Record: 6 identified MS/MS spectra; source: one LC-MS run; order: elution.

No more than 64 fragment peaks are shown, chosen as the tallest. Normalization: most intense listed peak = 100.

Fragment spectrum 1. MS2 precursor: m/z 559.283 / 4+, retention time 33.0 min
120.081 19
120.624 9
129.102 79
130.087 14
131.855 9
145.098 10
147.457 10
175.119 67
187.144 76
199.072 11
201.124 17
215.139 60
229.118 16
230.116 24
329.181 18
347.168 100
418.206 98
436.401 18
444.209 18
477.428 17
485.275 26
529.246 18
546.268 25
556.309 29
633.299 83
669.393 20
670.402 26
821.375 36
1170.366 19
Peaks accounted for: {"y1": 175.119, "y3": 347.168, "y4": 418.206, "y5": 546.268, "y6": 633.299, "y8": 821.375, "b3": 329.181, "b5": 485.275, "b6": 556.309, "b7": 669.393, "y5-NH3": 529.246, "LT-CO internal": 187.144, "VE-CO internal": 201.124, "LT internal": 215.139, "VE internal": 229.118, "b7 13C": 670.402}
Rank 1: KAEGVALTNATGAVESTSQAGDR selected as M+1 [very likely, 90%]
Chemical formula: C90H153N29O37 | Source protein: Protein kinase C and casein kinase substrate in neurons protein 1 (PACSIN1, Q9BY11) | Protein positions: 322-344

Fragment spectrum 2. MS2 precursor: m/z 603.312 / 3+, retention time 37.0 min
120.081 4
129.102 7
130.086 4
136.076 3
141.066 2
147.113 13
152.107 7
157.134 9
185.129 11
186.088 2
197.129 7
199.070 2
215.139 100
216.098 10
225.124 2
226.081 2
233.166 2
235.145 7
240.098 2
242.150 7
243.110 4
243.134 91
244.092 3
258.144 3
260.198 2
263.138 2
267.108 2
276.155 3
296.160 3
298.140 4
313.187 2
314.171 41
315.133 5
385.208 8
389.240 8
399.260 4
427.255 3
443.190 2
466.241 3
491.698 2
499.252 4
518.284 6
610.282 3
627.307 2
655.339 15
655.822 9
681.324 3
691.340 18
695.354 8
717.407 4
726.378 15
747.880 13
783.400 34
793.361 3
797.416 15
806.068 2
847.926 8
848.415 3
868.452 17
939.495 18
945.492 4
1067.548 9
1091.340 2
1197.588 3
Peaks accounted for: {"y1": 147.113, "y2": 276.155, "y3": 389.240, "y4": 518.284, "y5": 655.339, "y6": 726.378, "y7": 797.416, "y8": 868.452, "y9": 939.495, "y10": 1067.548, "y12++": 655.822, "y13++": 691.340, "y14++": 747.880, "y15++": 783.400, "y16++": 847.926, "b2": 243.134, "b3": 314.171, "b4": 427.255, "y1-H2O": 129.102, "y1-NH3": 130.086, "y2-H2O": 258.144, "b2-H2O": 225.124, "b3-H2O": 296.160, "a2": 215.139, "a4": 399.260, "AL-CO internal": 157.134, "AL internal": 185.129, "AN internal": 186.088, "NE-CO internal": 216.098, "NE-H2O internal": 226.081, "NE internal": 244.092, "HE internal": 267.108, "Q(deam)ALA internal": 385.208, "ANEQ internal": 443.190}
Rank 1: LQ(deam)ALANEQAAAAHELEK [near certain, 99%]
Chemical formula: C77H126N22O28 | Source protein: Kinectin (KTN1, Q86UP2) | Protein positions: 654-670

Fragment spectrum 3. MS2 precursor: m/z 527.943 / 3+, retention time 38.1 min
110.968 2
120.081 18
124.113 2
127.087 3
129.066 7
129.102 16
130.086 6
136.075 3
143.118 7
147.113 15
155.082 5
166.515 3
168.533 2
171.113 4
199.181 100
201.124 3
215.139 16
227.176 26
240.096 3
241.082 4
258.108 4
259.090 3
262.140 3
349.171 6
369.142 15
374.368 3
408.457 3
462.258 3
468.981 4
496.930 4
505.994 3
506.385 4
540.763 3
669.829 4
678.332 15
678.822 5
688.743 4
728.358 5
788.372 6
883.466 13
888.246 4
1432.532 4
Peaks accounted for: {"y1": 147.113, "y2": 262.140, "y3": 349.171, "y4": 462.258, "y6": 728.358, "y11++": 678.332, "b2": 227.176, "y1-H2O": 129.102, "y1-NH3": 130.086, "y9-NH3++": 540.763, "a2": 199.181, "IS internal": 201.124, "EQ-H2O internal": 240.096, "EQ internal": 258.108}
Rank 1: LLEEQLQHEISN(deam)K [near certain, 99%]
Chemical formula: C68H112N18O25 | Source protein: Kinectin (KTN1, Q86UP2) | Protein positions: 684-696

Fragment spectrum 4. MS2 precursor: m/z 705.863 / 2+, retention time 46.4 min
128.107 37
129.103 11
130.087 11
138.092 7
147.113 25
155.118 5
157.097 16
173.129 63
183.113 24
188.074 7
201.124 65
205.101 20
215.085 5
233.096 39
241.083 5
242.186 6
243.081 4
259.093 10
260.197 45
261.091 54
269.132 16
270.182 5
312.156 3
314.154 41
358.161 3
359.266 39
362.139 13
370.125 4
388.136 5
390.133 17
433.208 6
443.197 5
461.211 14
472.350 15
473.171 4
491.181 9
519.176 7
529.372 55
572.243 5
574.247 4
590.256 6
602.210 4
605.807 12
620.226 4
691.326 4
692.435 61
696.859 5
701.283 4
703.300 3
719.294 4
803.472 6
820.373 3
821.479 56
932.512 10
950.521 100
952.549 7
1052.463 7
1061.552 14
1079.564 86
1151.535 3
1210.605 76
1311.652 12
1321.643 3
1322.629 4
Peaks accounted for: {"y1": 147.113, "y2": 260.197, "y3": 359.266, "y4": 472.350, "y5": 529.372, "y6": 692.435, "y7": 821.479, "y8": 950.521, "y9": 1079.564, "y10": 1210.605, "y10++": 605.807, "y11": 1311.652, "b2": 201.124, "b4": 461.211, "b5": 590.256, "b6": 719.294, "b9": 1052.463, "b10": 1151.535, "y1-H2O": 129.103, "y1-NH3": 130.087, "y2-H2O": 242.186, "y7-H2O": 803.472, "y8-H2O": 932.512, "y9-H2O": 1061.552, "b2-H2O": 183.113, "b3-H2O": 314.154, "b4-H2O": 443.197, "b5-H2O": 572.243, "b6-H2O": 701.283, "a2": 173.129, "p-H2O++": 696.859, "TM-CO internal": 205.101, "TM-H2O internal": 215.085, "TM internal": 233.096, "EE-H2O internal": 241.083, "ME-H2O internal": 243.081, "EE internal": 259.093, "ME internal": 261.091, "GLV internal": 270.182, "TME internal": 362.139, "EEE-H2O internal": 370.125, "EEE internal": 388.136, "MEE internal": 390.133, "TMEE internal": 491.181, "MEEE internal": 519.176}
Rank 1: VTMEEEYGLVLK [near certain, 99%]
Chemical formula: C63H103N13O21S | Source protein: Cerebellar degeneration-related protein 2 (CDR2, Q01850) | Protein positions: 217-228

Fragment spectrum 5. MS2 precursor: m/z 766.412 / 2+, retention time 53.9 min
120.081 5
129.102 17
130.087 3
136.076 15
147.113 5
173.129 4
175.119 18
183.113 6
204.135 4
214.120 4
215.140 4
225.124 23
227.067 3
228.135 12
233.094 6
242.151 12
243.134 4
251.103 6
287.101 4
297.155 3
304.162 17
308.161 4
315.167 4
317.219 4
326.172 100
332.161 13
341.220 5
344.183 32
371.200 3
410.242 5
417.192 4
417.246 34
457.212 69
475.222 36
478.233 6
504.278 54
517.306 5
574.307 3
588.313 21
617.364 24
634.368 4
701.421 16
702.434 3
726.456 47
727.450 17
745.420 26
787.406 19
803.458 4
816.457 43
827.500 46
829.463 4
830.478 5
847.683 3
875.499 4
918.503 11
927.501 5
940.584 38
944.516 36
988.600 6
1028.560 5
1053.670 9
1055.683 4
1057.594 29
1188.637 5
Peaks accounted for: {"y1": 175.119, "y2": 304.162, "y3": 417.246, "y4": 504.278, "y5": 617.364, "y6": 745.420, "y7": 816.457, "y8": 944.516, "y9": 1057.594, "y10": 1188.637, "b2": 243.134, "b3": 344.183, "b4": 475.222, "b5": 588.313, "b7": 787.406, "y8-NH3": 927.501, "b2-H2O": 225.124, "b3-H2O": 326.172, "b4-H2O": 457.212, "a2": 215.140, "TM internal": 233.094, "LQ internal": 242.151}
Rank 1: (ac)-TVTMLQAQLSLER [near certain, 99%]
Chemical formula: C65H114N18O22S | Source protein: Cerebellar degeneration-related protein 2 (CDR2, Q01850) | Protein positions: 201-213

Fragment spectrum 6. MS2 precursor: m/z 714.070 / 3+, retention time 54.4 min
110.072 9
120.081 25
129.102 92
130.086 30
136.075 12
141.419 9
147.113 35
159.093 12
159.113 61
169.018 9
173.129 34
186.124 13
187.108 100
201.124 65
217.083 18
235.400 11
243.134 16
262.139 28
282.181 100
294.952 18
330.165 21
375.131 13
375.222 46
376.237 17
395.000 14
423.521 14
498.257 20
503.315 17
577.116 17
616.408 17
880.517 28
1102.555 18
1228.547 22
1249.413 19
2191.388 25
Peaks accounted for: {"y1": 147.113, "y2": 262.139, "y3": 375.222, "y4": 503.315, "y5": 616.408, "y7": 880.517, "b2": 187.108, "y1-H2O": 129.102, "y1-NH3": 130.086, "b3-H2O": 282.181, "b5-H2O": 498.257, "a2": 159.113, "SL-CO internal": 173.129, "GK internal": 186.124, "SL internal": 201.124, "SE internal": 217.083, "EI internal": 243.134, "LSE internal": 330.165, "imm F": 120.081, "imm Y": 136.075}
Rank 1: VSLSEIGFGKLETYIKLDK [very likely, 90%]
Chemical formula: C99H162N22O30 | Source protein: Cyclin-dependent kinase 16 (CDK16, Q00536) | Protein positions: 152-170

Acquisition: Material from Homo sapiens was analysed. The proteins had been digested by trypsin. Fragmentation mode: HCD.